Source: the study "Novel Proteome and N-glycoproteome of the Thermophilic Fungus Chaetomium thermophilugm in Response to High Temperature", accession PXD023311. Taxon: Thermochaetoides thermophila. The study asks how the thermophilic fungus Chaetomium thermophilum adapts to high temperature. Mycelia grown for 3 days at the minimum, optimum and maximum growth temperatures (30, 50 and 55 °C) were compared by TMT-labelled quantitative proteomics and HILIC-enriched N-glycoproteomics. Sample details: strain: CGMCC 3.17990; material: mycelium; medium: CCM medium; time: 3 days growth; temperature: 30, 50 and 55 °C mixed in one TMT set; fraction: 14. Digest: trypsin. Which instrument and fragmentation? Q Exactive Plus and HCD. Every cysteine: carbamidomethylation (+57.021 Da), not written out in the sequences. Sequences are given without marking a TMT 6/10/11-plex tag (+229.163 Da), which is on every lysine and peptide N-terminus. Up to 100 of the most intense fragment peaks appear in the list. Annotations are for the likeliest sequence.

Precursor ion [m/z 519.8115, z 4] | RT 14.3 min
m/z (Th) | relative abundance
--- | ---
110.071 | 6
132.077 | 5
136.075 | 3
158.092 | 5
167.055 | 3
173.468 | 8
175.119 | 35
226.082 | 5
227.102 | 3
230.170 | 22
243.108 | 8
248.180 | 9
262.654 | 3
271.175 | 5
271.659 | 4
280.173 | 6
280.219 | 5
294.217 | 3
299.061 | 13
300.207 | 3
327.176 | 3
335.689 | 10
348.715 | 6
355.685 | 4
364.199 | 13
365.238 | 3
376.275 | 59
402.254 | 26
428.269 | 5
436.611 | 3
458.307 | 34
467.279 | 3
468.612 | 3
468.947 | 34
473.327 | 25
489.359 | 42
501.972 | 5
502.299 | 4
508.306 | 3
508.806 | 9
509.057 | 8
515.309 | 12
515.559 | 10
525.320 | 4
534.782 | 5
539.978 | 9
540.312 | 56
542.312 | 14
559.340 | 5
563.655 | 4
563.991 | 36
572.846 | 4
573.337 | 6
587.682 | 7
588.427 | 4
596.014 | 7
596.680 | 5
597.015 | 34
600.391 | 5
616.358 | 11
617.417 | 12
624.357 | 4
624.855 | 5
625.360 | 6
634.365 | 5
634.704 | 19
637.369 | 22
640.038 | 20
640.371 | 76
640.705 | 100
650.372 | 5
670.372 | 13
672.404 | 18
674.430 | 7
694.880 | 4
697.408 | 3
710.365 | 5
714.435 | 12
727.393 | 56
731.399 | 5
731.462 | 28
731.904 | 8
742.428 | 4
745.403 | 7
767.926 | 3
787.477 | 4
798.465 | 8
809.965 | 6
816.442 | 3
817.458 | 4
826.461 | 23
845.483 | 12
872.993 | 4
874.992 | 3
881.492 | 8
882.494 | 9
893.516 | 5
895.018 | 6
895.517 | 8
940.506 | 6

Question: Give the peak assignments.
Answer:
175.12: y1+ +R
458.31: y4+ +AVI
573.34: y5+ +D
672.40: y6+ +V
572.85: y8++ +KD
637.37: y9++ +E
694.88: y10++ +D
745.40: y11++ +T
294.22: b1++ +K
402.25: b3++ +TD
468.95: b6+++ +EKD
501.97: b7+++ +V
809.97: b8++ +D
540.31: b8+++
845.48: b9++ +A
563.99: b9+++
895.02: b10++ +V
597.02: b10+++
634.70: b11+++ +I
158.09: y1-NH3+
271.18: y2-NH3+
515.31: precursor-H2O++++
515.56: precursor-NH3++++
230.17: tag ion
895.52: b10++ 13C

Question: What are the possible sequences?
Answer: KTDEKDVDAVIR, 99%

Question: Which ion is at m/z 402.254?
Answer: m/z 402.254 is labelled b3++, which refers to the first 3 residues (KTD), charge 2+.

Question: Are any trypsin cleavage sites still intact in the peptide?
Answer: 2 in total, after K1 and K5.